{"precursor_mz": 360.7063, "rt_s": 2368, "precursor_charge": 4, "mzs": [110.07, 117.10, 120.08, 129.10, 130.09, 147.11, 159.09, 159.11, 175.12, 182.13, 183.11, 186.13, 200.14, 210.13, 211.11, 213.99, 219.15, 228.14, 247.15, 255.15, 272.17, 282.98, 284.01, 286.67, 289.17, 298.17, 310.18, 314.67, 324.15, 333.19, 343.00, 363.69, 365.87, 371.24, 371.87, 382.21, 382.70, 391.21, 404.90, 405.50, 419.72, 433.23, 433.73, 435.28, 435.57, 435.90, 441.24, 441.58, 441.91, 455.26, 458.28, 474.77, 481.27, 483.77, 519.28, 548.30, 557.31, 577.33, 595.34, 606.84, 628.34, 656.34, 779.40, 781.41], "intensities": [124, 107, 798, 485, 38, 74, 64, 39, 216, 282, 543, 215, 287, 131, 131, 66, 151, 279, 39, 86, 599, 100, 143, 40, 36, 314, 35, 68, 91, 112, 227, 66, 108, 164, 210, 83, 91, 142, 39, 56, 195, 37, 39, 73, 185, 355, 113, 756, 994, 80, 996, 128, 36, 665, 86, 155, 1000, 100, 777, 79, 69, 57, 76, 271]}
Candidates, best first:
#1 VQVFGKWHSVPR	firm
Mods: none | Molecular formula: C68H102N20O15 | Mass error: +8.8 ppm | Matched intensity: 62% | Bond coverage: 10 of 11 | Protein: DNA oxidative demethylase ALKBH2 (ALKBH2, Q6NS38) | Residues: 99-110 | Organism: Homo sapiens | Measured neutral mass: 1438.796 Da | Order not fixed by the main ion series: V1-Q2
Annotated peaks: [(110.07, "H immonium"), (120.08, "F immonium"), (159.09, "W immonium"), (175.12, "y1"), (186.13, "y3++"), (200.14, "a2"), (210.13, "b2-H2O"), (211.11, "b2-NH3"), (219.15, "int VF-CO"), (228.14, "b2"), (247.15, "int VF"), (255.15, "y2-NH3"), (272.17, "y2"), (289.17, "y5-H2O++"), (298.17, "y5++"), (310.18, "b3-NH3"), (324.15, "int WH"), (333.19, "int FGK"), (371.24, "y3"), (371.87, "y9+++"), (382.21, "y6-H2O++"), (382.70, "y6-NH3++"), (391.21, "y6++"), (404.90, "y10+++"), (455.26, "y7++"), (458.28, "y4"), (474.77, "y8-H2O++"), (483.77, "y8++"), (519.28, "int FGKW"), (548.30, "y9-H2O++"), (557.31, "y9++"), (577.33, "y5-H2O"), (595.34, "y5"), (606.84, "y10++"), (781.41, "y6")]

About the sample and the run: The sample material stems from Homo sapiens. Digestion enzyme: trypsin. Note that fragmentation was by HCD.